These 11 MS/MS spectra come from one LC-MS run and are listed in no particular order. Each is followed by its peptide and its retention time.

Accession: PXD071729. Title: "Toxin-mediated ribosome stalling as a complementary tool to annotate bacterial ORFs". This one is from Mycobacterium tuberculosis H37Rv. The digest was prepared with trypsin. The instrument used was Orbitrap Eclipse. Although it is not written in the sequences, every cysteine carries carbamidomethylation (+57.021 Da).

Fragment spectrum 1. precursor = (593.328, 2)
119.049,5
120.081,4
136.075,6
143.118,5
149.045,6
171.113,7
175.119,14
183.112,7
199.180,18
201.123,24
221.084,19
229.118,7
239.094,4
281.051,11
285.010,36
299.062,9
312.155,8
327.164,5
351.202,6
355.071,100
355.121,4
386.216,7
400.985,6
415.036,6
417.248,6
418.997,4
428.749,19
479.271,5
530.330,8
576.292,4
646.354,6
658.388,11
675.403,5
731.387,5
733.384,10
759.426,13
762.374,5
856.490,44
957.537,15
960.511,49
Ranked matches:
* EVTPTQLLER | 99%
Annotation:
ion	m/z
y1	175.12
a2	201.12
b2	229.12
b3-H2O	312.16
internal PTQ	327.16
y3	417.25
y7++	428.75
y8++	479.27
y4	530.33
y5	658.39
y7	856.49
y8	957.54
Retention time: 73.9 min

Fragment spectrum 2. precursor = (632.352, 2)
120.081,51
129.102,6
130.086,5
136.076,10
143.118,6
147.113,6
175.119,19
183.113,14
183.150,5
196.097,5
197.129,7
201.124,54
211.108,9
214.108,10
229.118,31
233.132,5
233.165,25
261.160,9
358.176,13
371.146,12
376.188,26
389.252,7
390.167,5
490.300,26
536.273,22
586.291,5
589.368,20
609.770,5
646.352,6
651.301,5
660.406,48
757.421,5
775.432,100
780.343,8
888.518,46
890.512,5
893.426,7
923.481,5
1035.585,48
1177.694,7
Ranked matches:
* EVFLDAVTTIR | 99%
Annotation:
ion	m/z
Imm-F	120.08
y1	175.12
a2	201.12
b2-H2O	211.11
b2	229.12
internal FL-CO	233.17
internal FL	261.16
b3-H2O	358.18
b3	376.19
y3	389.25
y4	490.30
b5-H2O	586.29
y5	589.37
y6	660.41
y7-H2O	757.42
y7	775.43
y8	888.52
y9	1035.59
Retention time: 94.1 min

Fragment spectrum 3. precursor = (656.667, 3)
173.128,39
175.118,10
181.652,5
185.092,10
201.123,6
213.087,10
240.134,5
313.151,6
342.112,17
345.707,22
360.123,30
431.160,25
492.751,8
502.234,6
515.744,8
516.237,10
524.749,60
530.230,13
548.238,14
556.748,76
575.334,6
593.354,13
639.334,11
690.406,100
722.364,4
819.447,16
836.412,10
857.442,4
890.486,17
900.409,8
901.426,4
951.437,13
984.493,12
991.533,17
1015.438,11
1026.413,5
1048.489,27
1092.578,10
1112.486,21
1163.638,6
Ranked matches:
* ETM(ox)AVVSAATTAEPPAHLR | 99%
Annotation:
ion	m/z
y1	175.12
b2-H2O	213.09
y6++	345.71
b3-H2O	360.12
b4-H2O	431.16
b5-H2O	530.23
b5	548.24
y5	593.35
y6	690.41
y7	819.45
y8	890.49
p++	984.49
y9	991.53
y10	1092.58
Probably co-isolated: TVPDNM(ox)GM(ox)LFR (2+, m/z 656.81): b2 201.12, y5 639.33, y7 900.41, y8 1015.44, y9 1112.49
Retention time: 60.9 min

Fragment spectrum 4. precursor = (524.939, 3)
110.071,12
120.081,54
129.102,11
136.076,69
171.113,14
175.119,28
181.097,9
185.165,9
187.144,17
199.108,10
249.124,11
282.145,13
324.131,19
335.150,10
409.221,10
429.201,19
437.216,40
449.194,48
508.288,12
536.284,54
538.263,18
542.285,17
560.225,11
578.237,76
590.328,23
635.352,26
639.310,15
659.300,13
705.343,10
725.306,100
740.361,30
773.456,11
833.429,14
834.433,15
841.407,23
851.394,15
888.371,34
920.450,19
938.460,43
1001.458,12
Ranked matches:
* HADIVVPTTTSFER | 99%
Annotation:
ion	m/z
Imm-H	110.07
Imm-F	120.08
y1	175.12
b3	324.13
a4	409.22
b4	437.22
a5	508.29
b5	536.28
y4	538.26
b6	635.35
y5	639.31
y6	740.36
y7	841.41
y8-H2O	920.45
y8	938.46
Retention time: 70.0 min

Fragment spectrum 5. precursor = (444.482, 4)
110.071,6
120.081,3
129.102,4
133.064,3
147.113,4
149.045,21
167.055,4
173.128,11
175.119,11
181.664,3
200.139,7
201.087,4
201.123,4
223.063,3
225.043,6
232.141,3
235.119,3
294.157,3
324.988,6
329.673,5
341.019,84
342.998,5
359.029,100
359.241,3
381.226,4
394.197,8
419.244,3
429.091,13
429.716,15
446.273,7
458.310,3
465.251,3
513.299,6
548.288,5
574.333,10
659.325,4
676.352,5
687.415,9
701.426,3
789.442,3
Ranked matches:
* HVGVHGAEAVAAQEMLR | 99%
Annotation:
ion	m/z
Imm-H	110.07
y1	175.12
b3	294.16
b7++	329.67
b8++	394.20
y3	419.24
b9++	429.72
y4	548.29
y5-NH3	659.33
y5	676.35
Retention time: 64.0 min

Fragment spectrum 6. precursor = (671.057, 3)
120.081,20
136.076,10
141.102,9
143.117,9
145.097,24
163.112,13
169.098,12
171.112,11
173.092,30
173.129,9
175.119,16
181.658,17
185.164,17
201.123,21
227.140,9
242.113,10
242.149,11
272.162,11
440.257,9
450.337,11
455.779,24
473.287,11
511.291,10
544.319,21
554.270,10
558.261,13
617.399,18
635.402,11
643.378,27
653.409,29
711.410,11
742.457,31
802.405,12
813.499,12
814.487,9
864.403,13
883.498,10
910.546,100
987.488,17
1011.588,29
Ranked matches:
* TAVASVLSATVTPAVVANALR | 99%
Annotation:
ion	m/z
internal PA-CO	141.10
internal AV-CO	143.12
a2	145.10
internal PA	169.10
internal AV	171.11
b2	173.09
internal LS-CO	173.13
y1	175.12
internal LS	201.12
internal AVA	242.15
b3	272.16
y9++	455.78
y4	473.29
b6-H2O	511.29
y5	544.32
y6	643.38
b8-H2O	711.41
y7	742.46
y8	813.50
b10-H2O	883.50
y9	910.55
y10	1011.59
Retention time: 108.8 min

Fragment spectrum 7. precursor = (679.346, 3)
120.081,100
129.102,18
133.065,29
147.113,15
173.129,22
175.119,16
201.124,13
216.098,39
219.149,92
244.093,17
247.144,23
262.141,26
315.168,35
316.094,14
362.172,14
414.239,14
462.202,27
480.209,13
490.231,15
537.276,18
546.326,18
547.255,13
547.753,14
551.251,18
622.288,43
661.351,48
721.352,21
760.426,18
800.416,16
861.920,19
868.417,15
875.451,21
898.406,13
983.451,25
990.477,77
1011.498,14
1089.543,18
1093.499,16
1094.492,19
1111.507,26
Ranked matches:
* SQVVGTIDFVDDVDAGTVAK | 99%
Annotation:
ion	m/z
Imm-F	120.08
y1-H2O	129.10
y1	147.11
y2-NH3	201.12
b2	216.10
internal FV-CO	219.15
internal DAG	244.09
internal FV	247.14
b3	315.17
internal DFV	362.17
b4	414.24
y6	546.33
y7	661.35
y8	760.43
b8	800.42
y9	875.45
y10	990.48
y11	1089.54
Retention time: 94.7 min

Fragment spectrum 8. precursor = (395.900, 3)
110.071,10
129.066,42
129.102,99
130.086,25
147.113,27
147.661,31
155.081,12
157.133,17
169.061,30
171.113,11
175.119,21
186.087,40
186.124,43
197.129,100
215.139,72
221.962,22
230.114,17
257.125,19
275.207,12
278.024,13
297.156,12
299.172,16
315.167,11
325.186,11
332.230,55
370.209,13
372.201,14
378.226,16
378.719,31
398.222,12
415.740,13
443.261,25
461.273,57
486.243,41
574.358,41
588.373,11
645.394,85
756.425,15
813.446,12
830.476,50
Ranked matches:
* EILGQALEGKK | 99%
Annotation:
ion	m/z
y1-H2O	129.10
y1-NH3	130.09
y1	147.11
internal LG	171.11
internal GQ	186.09
internal GK	186.12
a2	215.14
internal GQA	257.13
y2	275.21
internal EGK-H2O	297.16
internal LGQ	299.17
internal EGK	315.17
y3	332.23
internal LGQA	370.21
y7-H2O++	378.23
y7-NH3++	378.72
y8++	415.74
y4-H2O	443.26
y4	461.27
y5	574.36
y6	645.39
y7-NH3	756.43
y8-NH3	813.45
y8	830.48
Retention time: 55.3 min

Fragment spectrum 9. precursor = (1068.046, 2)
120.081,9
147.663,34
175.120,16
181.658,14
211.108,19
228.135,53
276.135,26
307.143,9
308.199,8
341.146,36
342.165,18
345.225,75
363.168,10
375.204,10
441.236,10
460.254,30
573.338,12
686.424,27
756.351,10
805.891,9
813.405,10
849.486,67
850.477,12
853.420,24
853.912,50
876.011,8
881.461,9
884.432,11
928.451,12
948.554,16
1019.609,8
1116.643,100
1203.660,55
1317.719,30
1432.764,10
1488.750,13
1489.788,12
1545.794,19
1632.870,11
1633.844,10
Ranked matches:
* VQFQSGGNNSPAVYLLDGLR | 99%
Annotation:
ion	m/z
Imm-F	120.08
y1	175.12
b2-NH3	211.11
b2	228.14
internal QF	276.14
y3	345.23
internal FQS	363.17
b3	375.20
y4	460.25
y5	573.34
y6	686.42
y7	849.49
y8	948.55
y10	1116.64
y12	1317.72
y15	1545.79
Retention time: 105.9 min

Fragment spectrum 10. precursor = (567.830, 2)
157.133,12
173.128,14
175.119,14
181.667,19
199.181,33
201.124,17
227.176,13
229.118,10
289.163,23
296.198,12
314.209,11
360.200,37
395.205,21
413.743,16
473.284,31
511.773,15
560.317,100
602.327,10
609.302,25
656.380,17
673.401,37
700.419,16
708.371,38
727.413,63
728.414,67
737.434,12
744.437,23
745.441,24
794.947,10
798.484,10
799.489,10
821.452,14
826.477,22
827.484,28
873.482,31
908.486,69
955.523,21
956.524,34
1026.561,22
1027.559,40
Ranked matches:
* LLSLVVDGYR | 99%
Annotation:
ion	m/z
y1	175.12
a2	199.18
b2	227.18
b3-H2O	296.20
b3	314.21
y3	395.21
y5	609.30
y6	708.37
y7	821.45
y8	908.49
Probably co-isolated: VRDTLAAVEAISIAGGR (3+, m/z 566.99): y3 289.16, y4 360.20, y5 473.28, y6 560.32, y7 673.40, b7 727.41, y8 744.44, b8 826.48, y9 873.48, b9 955.52, b10 1026.56
Retention time: 89.2 min

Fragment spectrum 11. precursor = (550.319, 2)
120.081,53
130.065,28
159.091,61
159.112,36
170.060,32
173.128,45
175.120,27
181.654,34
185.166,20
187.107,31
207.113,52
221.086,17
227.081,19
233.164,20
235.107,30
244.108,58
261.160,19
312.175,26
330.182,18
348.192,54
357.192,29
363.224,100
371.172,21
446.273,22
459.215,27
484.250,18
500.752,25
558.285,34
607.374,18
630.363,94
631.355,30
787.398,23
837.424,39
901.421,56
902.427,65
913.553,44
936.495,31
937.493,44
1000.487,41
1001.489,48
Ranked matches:
* WGLIPSWIK | 99%
Annotation:
ion	m/z
Imm-W	159.09
b2	244.11
b3	357.19
y6-H2O++	363.22
internal PSW	371.17
y3	446.27
y5	630.36
y8	913.55
Probably co-isolated: VSLSFLVDDLVM(ox)HR (3+, m/z 549.62): y1 175.12, b2 187.11, y3 459.22, y4 558.29, y7 901.42, y8 1000.49
Retention time: 109.6 min